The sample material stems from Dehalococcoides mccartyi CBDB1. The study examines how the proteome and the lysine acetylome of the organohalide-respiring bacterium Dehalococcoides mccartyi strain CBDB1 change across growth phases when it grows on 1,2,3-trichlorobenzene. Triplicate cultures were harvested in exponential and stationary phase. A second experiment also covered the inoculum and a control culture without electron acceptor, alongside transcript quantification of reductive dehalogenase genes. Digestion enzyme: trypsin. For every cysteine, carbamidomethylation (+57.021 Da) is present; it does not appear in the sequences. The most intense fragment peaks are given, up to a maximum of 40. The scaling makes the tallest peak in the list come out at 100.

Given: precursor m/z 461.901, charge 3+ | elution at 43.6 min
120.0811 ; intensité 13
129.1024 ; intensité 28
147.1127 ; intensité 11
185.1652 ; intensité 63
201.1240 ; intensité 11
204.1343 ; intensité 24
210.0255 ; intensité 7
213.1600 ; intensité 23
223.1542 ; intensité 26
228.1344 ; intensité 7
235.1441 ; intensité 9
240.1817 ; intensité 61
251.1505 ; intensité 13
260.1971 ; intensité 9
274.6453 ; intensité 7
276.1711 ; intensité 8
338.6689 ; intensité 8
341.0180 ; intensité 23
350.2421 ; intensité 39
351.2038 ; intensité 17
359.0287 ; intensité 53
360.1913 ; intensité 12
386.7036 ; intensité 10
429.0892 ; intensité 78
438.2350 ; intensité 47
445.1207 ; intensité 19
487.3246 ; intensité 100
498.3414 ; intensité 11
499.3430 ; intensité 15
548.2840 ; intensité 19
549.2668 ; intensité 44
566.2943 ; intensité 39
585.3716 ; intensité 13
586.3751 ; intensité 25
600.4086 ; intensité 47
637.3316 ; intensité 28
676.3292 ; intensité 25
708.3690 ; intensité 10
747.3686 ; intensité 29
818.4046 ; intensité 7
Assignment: FKEVGDAAQSFGK
Certainty: confident
Modifications: none | Chemical formula: C62H94N16O20 | Calculated monoisotopic mass: 1382.6830 Da | Bond coverage: 8 of 12 | Protein: Acetyltransferase, GNAT family (cbdbA951, A0A916KMK8) | Position in protein: 259-271 | Organism: Dehalococcoides mccartyi
Peak annotations: 120.08 is Imm-F | 129.10 is y1-H2O | 147.11 is y1 | 204.13 is y2 | 274.65 is y5-H2O(2+) | 276.17 is b2 | 338.67 is b6(2+) | 351.20 is y3 | 438.24 is y4 | 548.28 is y5-H2O | 549.27 is y5-NH3 | 566.29 is y5 | 637.33 is y6 | 676.33 is b6 | 708.37 is y7 | 747.37 is b7 | 818.40 is b8